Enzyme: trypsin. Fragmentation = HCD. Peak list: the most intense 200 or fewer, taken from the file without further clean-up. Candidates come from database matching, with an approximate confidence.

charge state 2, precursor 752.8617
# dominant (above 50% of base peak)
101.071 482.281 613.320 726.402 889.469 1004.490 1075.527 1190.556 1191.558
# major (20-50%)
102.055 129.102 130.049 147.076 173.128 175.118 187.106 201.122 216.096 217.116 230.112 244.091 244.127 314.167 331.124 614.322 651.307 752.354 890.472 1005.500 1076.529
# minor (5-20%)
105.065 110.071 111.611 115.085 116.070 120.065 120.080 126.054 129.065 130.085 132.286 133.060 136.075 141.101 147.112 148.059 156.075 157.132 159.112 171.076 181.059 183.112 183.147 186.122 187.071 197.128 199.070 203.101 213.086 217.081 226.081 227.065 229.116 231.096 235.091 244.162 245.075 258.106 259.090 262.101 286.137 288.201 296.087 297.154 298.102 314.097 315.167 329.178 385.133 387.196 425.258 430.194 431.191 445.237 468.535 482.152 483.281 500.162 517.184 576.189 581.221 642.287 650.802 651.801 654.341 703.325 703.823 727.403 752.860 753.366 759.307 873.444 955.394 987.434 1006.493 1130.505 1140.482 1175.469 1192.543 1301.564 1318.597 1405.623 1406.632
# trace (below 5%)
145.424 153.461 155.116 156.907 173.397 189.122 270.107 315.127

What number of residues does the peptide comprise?
The peptide has 13 residues.

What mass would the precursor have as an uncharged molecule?
With 1.00728 as the proton mass, (m/z − 1.00728) × 2 = 1503.709 Da.

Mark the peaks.
immonium Q = 101.071 | immonium H = 110.071 | immonium Y = 136.075 | a2+ = 159.112 | y1+ = 175.118 | int DA = 187.071 | b2+ = 187.106 | int SQ = 216.096 | int QD = 244.091 | y2+ = 288.201 | b3-H2O+ = 297.154 | int QDA = 315.127 | int SQD = 331.124 | y3+ = 425.258 | b4+ = 430.194 | y7++ = 445.237 | y4+ = 482.281 | y4+ isotope = 483.281 | y5+ = 613.320 | y5+ isotope = 614.322 | y11-H2O++ = 650.802 | y11-H2O++ isotope = 651.307 | y12++ = 703.325 | y12++ isotope = 703.823 | y6+ = 726.402 | y6+ isotope = 727.403 | p++ = 752.860 | y7+ = 889.469 | y7+ isotope = 890.472 | y8+ = 1004.490 | y8+ isotope = 1005.500 | y9+ = 1075.527 | y9+ isotope = 1076.529 | y10+ = 1190.556 | y10+ isotope = 1191.558

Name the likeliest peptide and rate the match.
VSQDADYIMGHLR
ID confidence: 99%

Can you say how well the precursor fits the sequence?
The deviation from the calculated m/z of 752.8643 is -3.4 ppm.

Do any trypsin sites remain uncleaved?
None present.

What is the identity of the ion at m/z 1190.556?
Identity of m/z 1190.556: y10+ - the last 10 residues (DADYIMGHLR), charge 1+.

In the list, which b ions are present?
b2 and b4.